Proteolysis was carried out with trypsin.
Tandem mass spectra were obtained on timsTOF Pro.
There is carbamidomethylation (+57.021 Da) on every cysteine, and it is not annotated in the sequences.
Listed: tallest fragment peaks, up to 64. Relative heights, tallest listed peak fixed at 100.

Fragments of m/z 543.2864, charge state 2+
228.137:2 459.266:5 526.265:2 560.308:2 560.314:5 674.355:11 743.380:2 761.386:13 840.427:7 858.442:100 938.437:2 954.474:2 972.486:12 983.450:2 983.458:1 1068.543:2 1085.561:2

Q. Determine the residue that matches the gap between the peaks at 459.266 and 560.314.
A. The residue matching the gap of 101.048 is threonine (T), residue mass 101.048.

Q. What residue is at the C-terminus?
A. Arginine, written R.

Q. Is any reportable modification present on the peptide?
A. No, there is none to report.

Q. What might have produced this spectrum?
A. INPSNTGNLR [99%]

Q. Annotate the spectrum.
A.
  228.137 b2+
  459.266 y4+
  526.265 b5+
  560.314 y5+
  674.355 y6+
  743.380 y7-H2O+
  761.386 y7+
  840.427 y8-H2O+
  858.442 y8+
  954.474 y9-H2O+
  972.486 y9+
  1085.561 precursor+

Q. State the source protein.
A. TonB-dependent receptor (CCNA_00210, A0A0H3C4Q2), residues 302 to 311.

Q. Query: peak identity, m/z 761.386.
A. m/z 761.386 is assigned as y7+, that is, the last 7 residues (SNTGNLR), charge 1+.

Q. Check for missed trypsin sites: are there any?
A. No.

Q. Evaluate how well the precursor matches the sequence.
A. A theoretical m/z of 543.2885 puts the error at -3.9 ppm.